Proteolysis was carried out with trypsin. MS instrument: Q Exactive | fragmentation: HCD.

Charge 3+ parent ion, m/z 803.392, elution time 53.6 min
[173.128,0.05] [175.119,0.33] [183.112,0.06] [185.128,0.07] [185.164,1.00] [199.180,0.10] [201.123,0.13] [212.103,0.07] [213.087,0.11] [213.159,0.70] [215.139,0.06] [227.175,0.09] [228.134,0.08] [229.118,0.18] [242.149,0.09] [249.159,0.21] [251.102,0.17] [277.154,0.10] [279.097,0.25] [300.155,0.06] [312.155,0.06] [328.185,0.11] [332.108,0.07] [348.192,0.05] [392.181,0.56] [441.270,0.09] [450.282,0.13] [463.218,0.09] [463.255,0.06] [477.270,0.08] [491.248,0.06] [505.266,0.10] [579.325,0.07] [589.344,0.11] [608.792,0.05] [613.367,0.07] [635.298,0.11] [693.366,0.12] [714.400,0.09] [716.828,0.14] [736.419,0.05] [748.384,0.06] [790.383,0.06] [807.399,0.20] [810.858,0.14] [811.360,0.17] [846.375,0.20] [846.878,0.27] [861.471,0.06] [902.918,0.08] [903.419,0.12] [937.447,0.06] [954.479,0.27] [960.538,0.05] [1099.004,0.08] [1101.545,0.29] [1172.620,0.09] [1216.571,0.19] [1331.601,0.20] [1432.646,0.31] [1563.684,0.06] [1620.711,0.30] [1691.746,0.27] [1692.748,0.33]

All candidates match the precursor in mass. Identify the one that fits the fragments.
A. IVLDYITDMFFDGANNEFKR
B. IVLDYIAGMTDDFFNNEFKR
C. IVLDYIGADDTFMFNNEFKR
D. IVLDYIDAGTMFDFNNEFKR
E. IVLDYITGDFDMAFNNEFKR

Option B: IVLDYIAGMTDDFFNNEFKR.

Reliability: 99%
Peak annotations:
185.164 → a2
213.159 → b2
392.181 → LDY internal
1692.748 → y14 isotope
175.119 → y1
1432.646 → y11
1620.711 → y13
1101.545 → y8
954.479 → y7
846.878 → y14++ isotope
1691.746 → y14
279.097 → DY internal
249.159 → YI-CO internal
846.375 → y14++
1331.601 → y10
1216.571 → y9
229.118 → LD internal
251.102 → DY-CO internal
811.360 → y13++ isotope
716.828 → y11++
810.858 → y13++
450.282 → y3
201.123 → LD-CO internal
693.366 → y5
903.419 → y15++ isotope
328.185 → VLD internal
277.154 → YI internal
505.266 → LDYI internal
242.149 → IAG internal
463.218 → DYIA internal
441.270 → b4
902.918 → y15++
579.325 → y4
332.108 → TDD internal
185.128 → IA internal
491.248 → VLDY internal
1563.684 → y12
937.447 → y7-NH3
790.383 → y6-NH3
348.192 → YIA internal
608.792 → y9++